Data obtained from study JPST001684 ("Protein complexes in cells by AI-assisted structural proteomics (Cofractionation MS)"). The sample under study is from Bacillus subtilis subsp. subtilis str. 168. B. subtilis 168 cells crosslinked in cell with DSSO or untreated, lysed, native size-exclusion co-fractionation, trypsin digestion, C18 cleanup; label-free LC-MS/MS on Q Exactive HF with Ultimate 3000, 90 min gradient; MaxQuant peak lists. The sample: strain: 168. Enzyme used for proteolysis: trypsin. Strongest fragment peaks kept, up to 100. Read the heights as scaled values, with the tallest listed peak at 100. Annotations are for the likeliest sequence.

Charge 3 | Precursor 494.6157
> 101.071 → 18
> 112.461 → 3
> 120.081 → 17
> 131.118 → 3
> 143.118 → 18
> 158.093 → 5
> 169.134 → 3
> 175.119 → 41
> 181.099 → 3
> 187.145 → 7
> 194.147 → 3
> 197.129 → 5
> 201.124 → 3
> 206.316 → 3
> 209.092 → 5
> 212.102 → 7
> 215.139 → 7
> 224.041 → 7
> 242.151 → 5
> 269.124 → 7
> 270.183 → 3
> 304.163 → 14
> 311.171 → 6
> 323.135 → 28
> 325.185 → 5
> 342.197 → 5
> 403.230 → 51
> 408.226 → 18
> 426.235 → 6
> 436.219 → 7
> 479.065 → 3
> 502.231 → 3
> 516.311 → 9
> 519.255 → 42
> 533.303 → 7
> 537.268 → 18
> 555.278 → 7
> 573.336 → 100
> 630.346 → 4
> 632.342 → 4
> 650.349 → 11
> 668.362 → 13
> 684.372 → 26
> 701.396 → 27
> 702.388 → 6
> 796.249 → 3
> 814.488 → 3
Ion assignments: 175.119 (y1 +R); 304.163 (y2 +E); 403.230 (y3 +V); 516.311 (y4 +I); 573.336 (y5 +G); 701.396 (y6 +Q); 555.278 (b5); 668.362 (b6 +L); 158.093 (y1-17); 684.372 (y6-17); 342.197 (y6-18^2+); 209.092 (b2-18); 323.135 (b3-18); 436.219 (b4-18); 537.268 (b5-18); 650.349 (b6-18); 187.145 (internal LT-28); 197.129 (internal LT-18); 212.102 (internal PN); 215.139 (internal LT); 242.151 (internal LQ); 270.183 (internal GIV); 325.185 (internal PNL); 426.235 (internal PNLT); 101.071 (immonium Q)
Assignment: EPNLTLLQGIVER, probability 99%
Mass error: +0.2 ppm
Intensity explained: 72%
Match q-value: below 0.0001
Source protein: tRNA uridine 5-carboxymethylaminomethyl modification enzyme MnmG (mnmG, P25812)
Residues: 116-128
Taxon: Bacillus subtilis
Observed mass: 1480.825 Da